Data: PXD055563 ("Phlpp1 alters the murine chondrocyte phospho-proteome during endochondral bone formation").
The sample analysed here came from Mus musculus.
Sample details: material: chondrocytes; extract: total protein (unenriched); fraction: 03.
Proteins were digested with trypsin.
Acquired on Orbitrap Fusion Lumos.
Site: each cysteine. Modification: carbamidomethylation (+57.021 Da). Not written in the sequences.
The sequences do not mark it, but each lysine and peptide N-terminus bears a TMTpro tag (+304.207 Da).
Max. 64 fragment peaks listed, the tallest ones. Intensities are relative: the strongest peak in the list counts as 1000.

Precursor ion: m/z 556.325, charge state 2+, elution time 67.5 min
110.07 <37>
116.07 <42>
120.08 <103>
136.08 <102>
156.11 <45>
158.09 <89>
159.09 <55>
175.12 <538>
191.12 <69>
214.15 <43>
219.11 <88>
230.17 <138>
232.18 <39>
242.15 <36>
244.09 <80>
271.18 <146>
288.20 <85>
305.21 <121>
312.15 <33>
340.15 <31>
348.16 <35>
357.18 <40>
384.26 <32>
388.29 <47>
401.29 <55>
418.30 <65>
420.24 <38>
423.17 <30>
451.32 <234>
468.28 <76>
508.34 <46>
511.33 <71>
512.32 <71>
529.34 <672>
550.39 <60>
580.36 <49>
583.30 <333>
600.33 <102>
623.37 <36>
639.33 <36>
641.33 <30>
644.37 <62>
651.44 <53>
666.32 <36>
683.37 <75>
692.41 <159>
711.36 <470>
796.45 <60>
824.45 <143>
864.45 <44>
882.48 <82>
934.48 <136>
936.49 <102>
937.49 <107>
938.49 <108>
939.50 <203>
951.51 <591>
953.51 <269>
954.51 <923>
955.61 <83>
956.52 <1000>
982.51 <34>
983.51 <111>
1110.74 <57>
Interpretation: DGSFLIR (85%)
Modifications: only the fixed ones | Calculated monoisotopic mass: 1110.6358 Da | Share of listed intensity explained: 24% | Cleavages seen: 4 of 6 | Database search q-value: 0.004 | Protein match: B-cell linker protein (Blnk, Q9QUN3) | Residues: 367-373 | Observed mass: 1110.635 Da | Order taken from the database: G2-F4
Ion assignments: 120.08 is imm F, 158.09 is y1-NH3, 175.12 is y1, 271.18 is y2-NH3, 288.20 is y2, 305.21 is cleaved tag, 384.26 is y3-NH3, 401.29 is y3, 420.24 is b1, 683.37 is a4, 692.41 is y6, 711.36 is b4, 796.45 is a5, 824.45 is b5